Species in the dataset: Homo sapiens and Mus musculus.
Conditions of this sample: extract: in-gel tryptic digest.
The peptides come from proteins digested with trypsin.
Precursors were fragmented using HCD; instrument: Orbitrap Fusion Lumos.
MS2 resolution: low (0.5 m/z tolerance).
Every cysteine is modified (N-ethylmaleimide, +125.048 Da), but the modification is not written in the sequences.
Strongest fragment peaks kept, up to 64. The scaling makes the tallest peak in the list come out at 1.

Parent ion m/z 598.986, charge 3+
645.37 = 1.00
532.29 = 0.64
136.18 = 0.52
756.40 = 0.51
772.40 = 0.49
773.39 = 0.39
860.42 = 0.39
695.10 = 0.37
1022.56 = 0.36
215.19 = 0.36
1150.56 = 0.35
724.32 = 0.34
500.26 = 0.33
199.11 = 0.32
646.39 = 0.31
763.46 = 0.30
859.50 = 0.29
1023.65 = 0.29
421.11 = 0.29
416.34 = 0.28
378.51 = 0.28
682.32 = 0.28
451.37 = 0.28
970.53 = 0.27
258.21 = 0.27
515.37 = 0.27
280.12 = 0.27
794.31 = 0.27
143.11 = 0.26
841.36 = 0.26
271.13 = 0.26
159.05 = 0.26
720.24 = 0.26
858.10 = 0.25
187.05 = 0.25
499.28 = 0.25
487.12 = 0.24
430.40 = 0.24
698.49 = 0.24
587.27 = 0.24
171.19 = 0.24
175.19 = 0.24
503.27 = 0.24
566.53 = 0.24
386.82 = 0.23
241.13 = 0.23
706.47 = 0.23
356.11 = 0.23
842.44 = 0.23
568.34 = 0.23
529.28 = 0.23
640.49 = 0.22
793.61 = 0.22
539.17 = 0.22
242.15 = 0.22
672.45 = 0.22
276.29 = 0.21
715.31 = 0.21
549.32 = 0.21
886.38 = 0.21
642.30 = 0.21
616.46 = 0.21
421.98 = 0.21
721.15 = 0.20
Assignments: 136.18 is imm Y; 386.82 is b6++; 430.40 is b7++; 532.29 is y5; 642.30 is b5-NH3; 645.37 is y6; 646.39 is y6 13C; 772.40 is b6; 859.50 is b7; 1022.56 is b8; 1023.65 is b8 13C; 1150.56 is b9
Rank 1: (+26)-M(ox)RLESLSYQLSGLQK (30%)